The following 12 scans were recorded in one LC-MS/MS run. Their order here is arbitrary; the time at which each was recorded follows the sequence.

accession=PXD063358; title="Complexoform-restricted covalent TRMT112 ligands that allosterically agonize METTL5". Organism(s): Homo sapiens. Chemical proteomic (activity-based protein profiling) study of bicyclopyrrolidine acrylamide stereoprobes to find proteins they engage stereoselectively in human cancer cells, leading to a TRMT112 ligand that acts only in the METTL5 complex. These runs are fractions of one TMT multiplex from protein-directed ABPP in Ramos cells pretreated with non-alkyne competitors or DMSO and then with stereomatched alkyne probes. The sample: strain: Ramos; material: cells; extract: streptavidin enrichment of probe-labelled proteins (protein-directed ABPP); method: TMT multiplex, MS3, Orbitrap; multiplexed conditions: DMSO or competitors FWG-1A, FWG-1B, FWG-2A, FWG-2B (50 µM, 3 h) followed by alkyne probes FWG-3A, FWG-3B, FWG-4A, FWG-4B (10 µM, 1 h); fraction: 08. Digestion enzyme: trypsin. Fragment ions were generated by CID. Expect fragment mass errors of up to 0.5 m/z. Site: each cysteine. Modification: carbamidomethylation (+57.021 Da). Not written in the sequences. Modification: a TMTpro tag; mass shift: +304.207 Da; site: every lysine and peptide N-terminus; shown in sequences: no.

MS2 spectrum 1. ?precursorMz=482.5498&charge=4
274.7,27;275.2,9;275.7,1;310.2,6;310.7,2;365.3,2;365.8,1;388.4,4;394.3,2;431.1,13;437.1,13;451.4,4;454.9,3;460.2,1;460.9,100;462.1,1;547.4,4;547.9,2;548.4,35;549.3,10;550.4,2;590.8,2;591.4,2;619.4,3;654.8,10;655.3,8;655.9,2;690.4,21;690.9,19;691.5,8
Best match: KLNESQAPK
Estimated confidence: high
Also possible: none
Peak identities: 274.7: y2^2, 310.2: y3^2, 451.4: y1, 547.4: b4^2, 548.4: y2, 549.3: y2 13C, 590.8: b5^2, 619.4: y3, 654.8: b6^2, 690.4: b7^2
Retention time: 24.7 min

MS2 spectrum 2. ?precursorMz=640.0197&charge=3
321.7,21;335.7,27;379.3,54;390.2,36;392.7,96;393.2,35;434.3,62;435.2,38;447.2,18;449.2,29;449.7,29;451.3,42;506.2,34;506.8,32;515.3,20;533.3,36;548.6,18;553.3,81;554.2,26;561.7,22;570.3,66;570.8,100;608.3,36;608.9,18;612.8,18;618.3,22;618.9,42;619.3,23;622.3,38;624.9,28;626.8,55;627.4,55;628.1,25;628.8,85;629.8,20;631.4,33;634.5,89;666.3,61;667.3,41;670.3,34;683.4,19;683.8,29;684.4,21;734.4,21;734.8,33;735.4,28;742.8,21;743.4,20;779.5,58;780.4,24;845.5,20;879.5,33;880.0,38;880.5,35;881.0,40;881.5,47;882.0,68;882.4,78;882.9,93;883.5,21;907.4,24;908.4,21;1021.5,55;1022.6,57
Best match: EVHNLNQLLYSQR
Estimated confidence: high
Also possible: none
Peak identities: 335.7: b3^2, 390.2: y3, 392.7: b4^2, 434.3: b1, 449.2: b5^2, 506.2: b6^2, 515.3: b2-H2O, 533.3: b2, 553.3: y4, 554.2: y4 13C, 570.3: b7^2, 618.3: b8-NH3^2 or b8-H2O^2, 624.9: y10^2, 626.8: b8^2, 666.3: y5, 670.3: b3, 683.4: b9^2, 684.4: y11-H2O^2, 742.8: y12^2, 779.5: y6, 780.4: y6 13C, 879.5: b5-H2O, 907.4: y7, 1021.5: y8
Retention time: 54.8 min

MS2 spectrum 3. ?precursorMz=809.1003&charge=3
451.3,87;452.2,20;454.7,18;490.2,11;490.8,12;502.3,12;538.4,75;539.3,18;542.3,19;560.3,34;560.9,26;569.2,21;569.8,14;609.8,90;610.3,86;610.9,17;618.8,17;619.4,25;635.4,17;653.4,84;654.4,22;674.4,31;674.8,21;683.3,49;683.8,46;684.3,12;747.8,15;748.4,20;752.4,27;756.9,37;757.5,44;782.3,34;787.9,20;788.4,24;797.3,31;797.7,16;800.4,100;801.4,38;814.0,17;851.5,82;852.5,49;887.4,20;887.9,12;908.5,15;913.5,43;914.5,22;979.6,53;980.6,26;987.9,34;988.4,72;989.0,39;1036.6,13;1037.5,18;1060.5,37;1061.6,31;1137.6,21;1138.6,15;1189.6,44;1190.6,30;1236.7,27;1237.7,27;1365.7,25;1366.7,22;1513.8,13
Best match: AVNYVGAGTVEFIM[Oxidation]DSK
Estimated confidence: high
Also possible: none
Peak identities: 451.3: y1, 452.2: y1 13C, 454.7: b6^2, 490.2: b7^2, 538.4: y2, 539.3: y2 13C, 560.3: b9-H2O^2, 569.2: b9^2, 609.8: b10-H2O^2, 618.8: b10^2, 635.4: y3-H2O, 653.4: y3, 654.4: y3 13C, 674.4: b11-H2O^2, 683.3: b11^2, 747.8: b12-H2O^2, 752.4: b4, 756.9: b12^2, 787.9: y12^2, 800.4: y4, 801.4: y4 13C, 851.5: b5, 852.5: b5 13C, 887.4: b14^2, 908.5: b6, 913.5: y5, 914.5: y5 13C, 979.6: b7, 980.6: b7 13C, 988.4: b16^2, 1036.6: b8, 1060.5: y6, 1061.6: y6 13C, 1137.6: b9, 1138.6: b9 13C, 1189.6: y7, 1190.6: y7 13C, 1236.7: b10, 1365.7: b11, 1366.7: b11 13C
Retention time: 103.7 min

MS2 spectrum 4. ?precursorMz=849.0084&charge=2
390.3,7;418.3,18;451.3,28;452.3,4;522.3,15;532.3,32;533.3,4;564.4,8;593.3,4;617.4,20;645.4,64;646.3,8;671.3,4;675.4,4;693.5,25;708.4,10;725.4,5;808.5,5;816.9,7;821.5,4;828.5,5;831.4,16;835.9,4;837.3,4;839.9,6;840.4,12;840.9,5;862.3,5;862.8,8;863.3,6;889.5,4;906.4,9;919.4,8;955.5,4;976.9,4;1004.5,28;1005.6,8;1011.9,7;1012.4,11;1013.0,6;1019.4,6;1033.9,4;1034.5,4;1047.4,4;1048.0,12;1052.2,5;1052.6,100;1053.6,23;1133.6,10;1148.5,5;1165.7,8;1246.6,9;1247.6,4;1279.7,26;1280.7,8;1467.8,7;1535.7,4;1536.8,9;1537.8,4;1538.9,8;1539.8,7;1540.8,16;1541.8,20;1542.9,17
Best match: INIPFDELK
Estimated confidence: high
Also possible: none
Peak identities: 390.3: a1, 418.3: b1, 451.3: y1, 452.3: y1 13C, 532.3: b2, 533.3: b2 13C, 564.4: y2, 617.4: a3, 645.4: b3, 646.3: b3 13C, 675.4: y3-H2O, 693.5: y3, 725.4: b4-NH3, 808.5: y4, 889.5: b5, 955.5: y5, 1004.5: b6, 1005.6: b6 13C, 1034.5: y6-H2O, 1052.6: y6, 1053.6: y6 13C, 1133.6: b7, 1165.7: y7, 1246.6: b8, 1247.6: b8 13C, 1279.7: y8, 1280.7: y8 13C
Retention time: 108.4 min

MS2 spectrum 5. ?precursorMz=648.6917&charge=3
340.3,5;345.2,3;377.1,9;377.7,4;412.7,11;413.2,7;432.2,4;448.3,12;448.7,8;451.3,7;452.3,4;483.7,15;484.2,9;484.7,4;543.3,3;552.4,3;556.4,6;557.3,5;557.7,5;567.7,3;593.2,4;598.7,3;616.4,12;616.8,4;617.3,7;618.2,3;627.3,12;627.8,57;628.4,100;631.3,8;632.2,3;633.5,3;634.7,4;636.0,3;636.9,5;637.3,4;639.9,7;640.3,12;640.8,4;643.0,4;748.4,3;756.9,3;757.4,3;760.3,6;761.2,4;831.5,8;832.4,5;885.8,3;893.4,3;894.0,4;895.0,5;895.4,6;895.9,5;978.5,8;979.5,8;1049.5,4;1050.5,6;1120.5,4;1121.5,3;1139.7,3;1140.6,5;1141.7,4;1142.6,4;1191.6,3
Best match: TPLHAAAFADNVSGLR
Estimated confidence: high
Also possible: none
Peak identities: 345.2: y3, 377.1: b4^2, 412.7: b5^2, 432.2: y4, 448.3: b6^2, 483.7: b7^2, 616.4: b3, 627.3: y6-H2O, 628.4: y6-NH3, 756.9: b12^2, 760.3: y7, 831.5: y8, 832.4: y8 13C, 895.4: b6, 978.5: y9, 1049.5: y10, 1120.5: y11, 1121.5: y11 13C, 1191.6: y12
Retention time: 59.8 min

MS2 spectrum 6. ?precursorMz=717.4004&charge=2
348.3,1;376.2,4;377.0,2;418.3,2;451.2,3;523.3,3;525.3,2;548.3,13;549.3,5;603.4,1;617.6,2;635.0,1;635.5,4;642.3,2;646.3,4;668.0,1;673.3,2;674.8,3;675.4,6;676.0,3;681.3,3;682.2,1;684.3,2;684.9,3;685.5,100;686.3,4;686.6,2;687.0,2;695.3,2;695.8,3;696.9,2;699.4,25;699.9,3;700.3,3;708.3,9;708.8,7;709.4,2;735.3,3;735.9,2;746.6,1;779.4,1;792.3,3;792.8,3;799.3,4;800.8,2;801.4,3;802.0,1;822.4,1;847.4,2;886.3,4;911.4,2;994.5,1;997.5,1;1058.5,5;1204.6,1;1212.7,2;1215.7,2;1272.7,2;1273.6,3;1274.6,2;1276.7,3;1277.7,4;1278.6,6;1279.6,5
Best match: AFM[Oxidation]ESPK
Estimated confidence: high
Also possible: none
Peak identities: 376.2: b1, 451.2: y1, 523.3: b2, 548.3: y2, 549.3: y2 13C, 635.5: y3, 708.3: parent-H2O^2, 799.3: b4, 886.3: b5, 1058.5: y6
Retention time: 31.2 min

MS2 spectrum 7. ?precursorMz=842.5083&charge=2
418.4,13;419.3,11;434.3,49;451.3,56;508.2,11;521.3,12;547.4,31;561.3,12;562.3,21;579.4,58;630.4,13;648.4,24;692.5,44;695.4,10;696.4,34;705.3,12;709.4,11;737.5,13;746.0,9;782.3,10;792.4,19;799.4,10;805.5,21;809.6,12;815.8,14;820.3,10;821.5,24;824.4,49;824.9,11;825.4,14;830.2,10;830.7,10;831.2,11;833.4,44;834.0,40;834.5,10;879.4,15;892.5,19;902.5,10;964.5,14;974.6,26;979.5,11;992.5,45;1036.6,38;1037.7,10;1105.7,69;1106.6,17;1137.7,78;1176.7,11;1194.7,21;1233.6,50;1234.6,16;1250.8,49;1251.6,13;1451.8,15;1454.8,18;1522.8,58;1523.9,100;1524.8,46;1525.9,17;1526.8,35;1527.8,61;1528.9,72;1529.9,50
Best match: EITGSSLIQK
Estimated confidence: high
Also possible: none
Peak identities: 434.3: b1, 451.3: y1, 547.4: b2, 561.3: y2-H2O, 562.3: y2-NH3, 579.4: y2, 630.4: b3-H2O, 648.4: b3, 692.5: y3, 705.3: b4, 792.4: b5, 805.5: y4, 833.4: parent-H2O^2, 879.4: b6, 892.5: y5, 974.6: b7-H2O, 979.5: y6, 992.5: b7, 1036.6: y7, 1037.7: y7 13C, 1105.7: b8, 1106.6: b8 13C, 1137.7: y8, 1233.6: b9, 1234.6: b9 13C, 1250.8: y9, 1251.6: y9 13C
Retention time: 63.3 min

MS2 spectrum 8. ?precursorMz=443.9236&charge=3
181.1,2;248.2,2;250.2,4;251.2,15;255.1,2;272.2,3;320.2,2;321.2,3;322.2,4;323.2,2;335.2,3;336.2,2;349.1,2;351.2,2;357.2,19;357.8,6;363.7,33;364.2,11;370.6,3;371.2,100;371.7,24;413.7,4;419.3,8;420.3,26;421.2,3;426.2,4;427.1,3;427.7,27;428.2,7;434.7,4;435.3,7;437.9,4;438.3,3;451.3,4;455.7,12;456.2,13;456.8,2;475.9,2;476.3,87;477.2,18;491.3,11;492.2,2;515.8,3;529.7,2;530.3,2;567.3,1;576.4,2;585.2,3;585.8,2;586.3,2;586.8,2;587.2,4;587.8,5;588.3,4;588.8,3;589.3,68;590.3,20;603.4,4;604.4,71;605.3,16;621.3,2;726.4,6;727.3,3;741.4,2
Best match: DALHLGFPR
Estimated confidence: high
Also possible: none
Peak identities: 272.2: y2, 363.7: y6^2, 371.2: b4^2, 419.3: y3, 420.3: b1 or y7^2, 427.7: b5^2, 455.7: y8^2, 476.3: y4, 477.2: y4 13C, 491.3: b2, 492.2: b2 13C, 576.4: a3, 589.3: y5, 590.3: y5 13C, 604.4: b3, 605.3: b3 13C, 726.4: y6, 727.3: y6 13C, 741.4: b4
Retention time: 53.6 min

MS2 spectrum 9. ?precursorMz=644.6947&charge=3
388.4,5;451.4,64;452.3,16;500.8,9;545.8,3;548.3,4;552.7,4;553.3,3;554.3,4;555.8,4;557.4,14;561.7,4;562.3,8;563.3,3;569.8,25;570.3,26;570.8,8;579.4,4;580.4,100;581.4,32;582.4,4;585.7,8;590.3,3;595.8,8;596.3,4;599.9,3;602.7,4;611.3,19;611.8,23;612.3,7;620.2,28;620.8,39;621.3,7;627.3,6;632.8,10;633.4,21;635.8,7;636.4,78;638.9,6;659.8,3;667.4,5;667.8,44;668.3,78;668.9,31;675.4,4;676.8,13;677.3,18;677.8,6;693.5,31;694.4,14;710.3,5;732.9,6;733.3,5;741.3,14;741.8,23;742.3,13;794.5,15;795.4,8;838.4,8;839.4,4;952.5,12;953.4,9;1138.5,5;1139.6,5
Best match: EYLGANWTLEK
Estimated confidence: high
Also possible: none
Peak identities: 451.4: y1, 452.3: y1 13C, 562.3: y2-H2O, 570.3: b7^2, 580.4: y2, 581.4: y2 13C, 611.3: b8-H2O^2, 620.8: b8^2, 667.8: b9-H2O^2, 668.3: y9^2, 675.4: y3-H2O, 677.3: b9^2, 693.5: y3, 694.4: y3 13C, 741.3: b10^2, 794.5: y4, 795.4: y4 13C, 838.4: b5, 839.4: b5 13C, 952.5: b6, 953.4: b6 13C, 1138.5: b7
Retention time: 91.8 min

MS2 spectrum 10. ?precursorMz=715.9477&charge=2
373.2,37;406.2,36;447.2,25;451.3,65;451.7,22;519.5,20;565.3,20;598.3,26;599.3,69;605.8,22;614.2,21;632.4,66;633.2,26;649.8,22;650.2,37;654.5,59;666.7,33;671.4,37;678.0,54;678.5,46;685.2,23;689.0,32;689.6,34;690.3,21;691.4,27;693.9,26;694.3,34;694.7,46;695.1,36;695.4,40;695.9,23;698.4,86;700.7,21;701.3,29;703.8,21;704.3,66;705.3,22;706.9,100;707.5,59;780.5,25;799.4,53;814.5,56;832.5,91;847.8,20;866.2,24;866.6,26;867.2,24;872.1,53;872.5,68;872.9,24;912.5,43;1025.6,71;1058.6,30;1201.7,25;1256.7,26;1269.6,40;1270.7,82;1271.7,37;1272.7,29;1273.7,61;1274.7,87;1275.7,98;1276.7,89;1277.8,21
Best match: TLLSIPEVVR
Estimated confidence: high
Also possible: none
Peak identities: 373.2: y3, 406.2: b1, 599.3: y5, 632.4: b3, 633.2: b3 13C, 691.4: a4, 706.9: parent-H2O^2, 799.4: y7, 814.5: b5-H2O, 832.5: b5, 912.5: y8, 1025.6: y9, 1058.6: b7, 1256.7: b9
Retention time: 97.5 min

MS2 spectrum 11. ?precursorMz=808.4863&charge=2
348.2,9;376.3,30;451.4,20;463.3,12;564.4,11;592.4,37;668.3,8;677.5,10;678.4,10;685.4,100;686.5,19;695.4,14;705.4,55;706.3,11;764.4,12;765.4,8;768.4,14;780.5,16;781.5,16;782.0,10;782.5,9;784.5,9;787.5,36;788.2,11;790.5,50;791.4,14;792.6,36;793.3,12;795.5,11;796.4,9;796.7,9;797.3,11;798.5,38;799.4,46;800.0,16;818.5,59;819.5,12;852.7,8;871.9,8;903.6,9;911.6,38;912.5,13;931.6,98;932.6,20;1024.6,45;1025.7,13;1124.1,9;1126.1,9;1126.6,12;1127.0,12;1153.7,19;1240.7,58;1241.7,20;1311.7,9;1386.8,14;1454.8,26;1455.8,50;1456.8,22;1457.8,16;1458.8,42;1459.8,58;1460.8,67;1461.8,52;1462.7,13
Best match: ASELLLPAAASLR
Estimated confidence: high
Also possible: none
Peak identities: 348.2: a1, 376.3: b1, 463.3: b2, 564.4: a3, 592.4: b3, 677.5: a4, 685.4: y7, 686.5: y7 13C, 705.4: b4, 706.3: b4 13C, 780.5: y8-H2O, 790.5: a5, 798.5: y8, 799.4: parent-H2O^2, 818.5: b5, 819.5: b5 13C, 903.6: a6, 911.6: y9, 912.5: y9 13C, 931.6: b6, 932.6: b6 13C, 1024.6: y10, 1025.7: y10 13C, 1153.7: y11, 1240.7: y12
Retention time: 96.6 min

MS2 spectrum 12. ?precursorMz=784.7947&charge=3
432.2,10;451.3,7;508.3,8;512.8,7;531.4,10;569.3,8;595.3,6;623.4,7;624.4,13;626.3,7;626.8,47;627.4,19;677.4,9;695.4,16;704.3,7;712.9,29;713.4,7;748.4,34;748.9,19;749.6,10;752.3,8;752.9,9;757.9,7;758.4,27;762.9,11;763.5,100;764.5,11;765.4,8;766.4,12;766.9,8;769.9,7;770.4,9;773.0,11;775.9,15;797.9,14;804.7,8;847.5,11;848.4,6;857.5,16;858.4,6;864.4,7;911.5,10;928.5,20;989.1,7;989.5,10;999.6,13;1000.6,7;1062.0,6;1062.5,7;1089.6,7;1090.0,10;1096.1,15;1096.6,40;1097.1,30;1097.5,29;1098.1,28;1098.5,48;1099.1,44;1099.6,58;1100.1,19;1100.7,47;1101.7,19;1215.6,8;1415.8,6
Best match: AKESLDTAAVVQVGISR
Estimated confidence: high
Also possible: none
Peak identities: 432.2: y4, 512.8: b4^2, 531.4: y5, 569.3: b5^2, 626.8: b6^2, 677.4: b7^2, 712.9: b8^2, 748.4: b9^2, 758.4: y7, 773.0: y15^2, 797.9: b10^2, 847.5: b11^2, 857.5: y8, 858.4: y8 13C, 911.5: b12^2 or y9-NH3, 928.5: y9, 989.1: y16^2, 999.6: y10, 1000.6: y10 13C, 1090.0: b16^2, 1215.6: y12, 1415.8: y14
Retention time: 67.1 min